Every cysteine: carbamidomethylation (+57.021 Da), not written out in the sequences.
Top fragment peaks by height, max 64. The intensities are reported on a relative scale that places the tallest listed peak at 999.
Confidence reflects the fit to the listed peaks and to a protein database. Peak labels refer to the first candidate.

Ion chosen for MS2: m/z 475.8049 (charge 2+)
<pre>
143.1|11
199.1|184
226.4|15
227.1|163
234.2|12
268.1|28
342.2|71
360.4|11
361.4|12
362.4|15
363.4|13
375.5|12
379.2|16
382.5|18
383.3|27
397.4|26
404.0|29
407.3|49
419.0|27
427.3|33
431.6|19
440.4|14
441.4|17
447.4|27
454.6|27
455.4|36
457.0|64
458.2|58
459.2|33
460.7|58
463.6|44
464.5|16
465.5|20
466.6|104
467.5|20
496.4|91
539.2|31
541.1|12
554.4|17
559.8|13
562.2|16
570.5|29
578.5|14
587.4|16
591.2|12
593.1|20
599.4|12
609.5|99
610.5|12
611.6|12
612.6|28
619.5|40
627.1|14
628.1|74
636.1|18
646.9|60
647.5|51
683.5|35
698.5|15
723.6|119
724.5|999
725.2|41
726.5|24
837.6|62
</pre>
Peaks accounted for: 268.1 [y2] | 397.4 [y3] | 496.4 [y4] | 609.5 [y5] | 724.5 [y6] | 837.6 [y7] | 227.1 [b2] | 342.2 [b3] | 455.4 [b4] | 683.5 [b6] | 199.1 [a2] | 466.6 [p-18^2] | 610.5 [y5 iso1]
Best match: LLDIVEIK[+8.0142] (confidence 99%)
Chemical formula: C38[13C]6H79N7[15N]2O13; Intensity explained: 58%; Backbone bonds with an ion: 6 of 7; Protein match: Transcription-repair-coupling factor (mfd, Q99WA0); Location: 1075-1082; Organism: Staphylococcus aureus; Neutral mass: 949.595 Da; Stretches of unproven order: I7-K8

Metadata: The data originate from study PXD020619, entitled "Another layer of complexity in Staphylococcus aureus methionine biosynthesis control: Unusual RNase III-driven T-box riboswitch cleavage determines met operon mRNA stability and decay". The sample was taken from Staphylococcus aureus subsp. aureus str. Newman. Cleavage enzyme: trypsin. MS2 fragmentation method: CID. Fragment tolerance: 0.5 m/z.